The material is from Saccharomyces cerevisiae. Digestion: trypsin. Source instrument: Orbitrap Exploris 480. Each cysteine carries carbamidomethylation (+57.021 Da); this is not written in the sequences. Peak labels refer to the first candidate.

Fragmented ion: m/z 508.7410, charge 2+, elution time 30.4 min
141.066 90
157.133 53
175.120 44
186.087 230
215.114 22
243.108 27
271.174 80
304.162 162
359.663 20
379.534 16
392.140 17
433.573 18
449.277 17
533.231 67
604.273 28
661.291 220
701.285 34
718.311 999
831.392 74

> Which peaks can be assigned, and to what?
175.120 (y1), 186.087 (b3), 243.108 (internal GAN), 304.162 (y2), 359.663 (y7 2+), 533.231 (y4), 604.273 (y5), 661.291 (y6), 701.285 (y7-NH3), 718.311 (y7), 831.392 (y8)

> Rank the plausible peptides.
GGALGGANDER (99%)

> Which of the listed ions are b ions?
b3.

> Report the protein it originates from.
Mitochondrial inner membrane m-AAA protease component YTA10 (AFG3, P39925), residues 399 to 409.